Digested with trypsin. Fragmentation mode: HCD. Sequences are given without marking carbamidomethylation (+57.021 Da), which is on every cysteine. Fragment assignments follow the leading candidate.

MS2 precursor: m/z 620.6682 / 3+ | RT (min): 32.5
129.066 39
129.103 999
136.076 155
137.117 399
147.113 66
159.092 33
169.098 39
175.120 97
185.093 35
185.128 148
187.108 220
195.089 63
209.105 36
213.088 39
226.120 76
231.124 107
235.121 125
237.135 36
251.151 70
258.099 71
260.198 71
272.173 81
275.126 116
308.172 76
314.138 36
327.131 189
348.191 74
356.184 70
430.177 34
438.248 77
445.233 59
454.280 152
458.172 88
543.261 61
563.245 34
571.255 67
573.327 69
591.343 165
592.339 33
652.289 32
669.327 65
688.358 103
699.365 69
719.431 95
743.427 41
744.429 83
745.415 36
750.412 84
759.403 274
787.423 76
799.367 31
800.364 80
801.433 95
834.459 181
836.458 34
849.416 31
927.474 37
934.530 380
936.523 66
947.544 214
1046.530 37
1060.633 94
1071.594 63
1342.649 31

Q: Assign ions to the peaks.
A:
129.10: y1-H2O
147.11: y1
187.11: a2
260.20: y2
308.17: internal GHL
327.13: internal PDN
445.23: internal HGHL
454.28: y4
458.17: internal PDNM
571.26: internal PDNML
591.34: y5
652.29: b6-NH3
669.33: b6
719.43: y6
759.40: y13²⁺
800.36: b7
834.46: y7
947.54: y8
1060.63: y9

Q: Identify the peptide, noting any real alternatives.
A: DVKPDNMLLDKHGHLK [99%]

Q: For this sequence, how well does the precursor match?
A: With a calculated m/z of 620.6647, the error comes to +5.6 ppm.

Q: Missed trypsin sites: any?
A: The number of missed sites is 1: after K11.